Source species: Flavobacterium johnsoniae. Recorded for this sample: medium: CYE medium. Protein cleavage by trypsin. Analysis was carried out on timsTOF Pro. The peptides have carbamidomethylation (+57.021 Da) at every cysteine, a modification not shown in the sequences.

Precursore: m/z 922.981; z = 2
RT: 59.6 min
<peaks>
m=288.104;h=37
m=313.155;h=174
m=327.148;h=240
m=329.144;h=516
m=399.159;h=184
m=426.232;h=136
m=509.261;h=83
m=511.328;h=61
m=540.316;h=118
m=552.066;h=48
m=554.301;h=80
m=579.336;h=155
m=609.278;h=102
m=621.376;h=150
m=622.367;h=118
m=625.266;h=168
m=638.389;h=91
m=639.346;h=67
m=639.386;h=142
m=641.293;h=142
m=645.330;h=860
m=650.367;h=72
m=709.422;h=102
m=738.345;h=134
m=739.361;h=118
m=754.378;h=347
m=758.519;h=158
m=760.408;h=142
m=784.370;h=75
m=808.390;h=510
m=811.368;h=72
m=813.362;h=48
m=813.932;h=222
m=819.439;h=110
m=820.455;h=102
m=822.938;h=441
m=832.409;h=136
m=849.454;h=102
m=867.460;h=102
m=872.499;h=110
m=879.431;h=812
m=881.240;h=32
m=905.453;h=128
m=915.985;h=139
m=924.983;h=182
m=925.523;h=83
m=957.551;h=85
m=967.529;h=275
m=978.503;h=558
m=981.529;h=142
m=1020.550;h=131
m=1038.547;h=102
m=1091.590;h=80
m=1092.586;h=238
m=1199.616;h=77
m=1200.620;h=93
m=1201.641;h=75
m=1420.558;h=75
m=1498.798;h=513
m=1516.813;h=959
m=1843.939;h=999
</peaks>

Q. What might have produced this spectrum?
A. AEQPTNLLVAYPNSTAR
Est. probability: 0.99

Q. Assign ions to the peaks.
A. b3 329.144, PTNL internal 426.232, PTNLLV internal 638.389, b6 641.293, y6 645.330, b7 754.378, y7 808.390, y15-H2O²⁺ 813.932, y15²⁺ 822.938, b8-H2O 849.454, b8 867.460, y8 879.431, y9 978.503, b10-NH3 1020.550, y10 1091.590, b11 1200.620, y14-H2O 1498.798, y14 1516.813

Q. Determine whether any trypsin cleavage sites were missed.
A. No site was missed.

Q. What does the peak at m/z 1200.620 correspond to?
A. The signal at m/z 1200.620 corresponds to b11, namely the first 11 residues (AEQPTNLLVAY), charge 1+.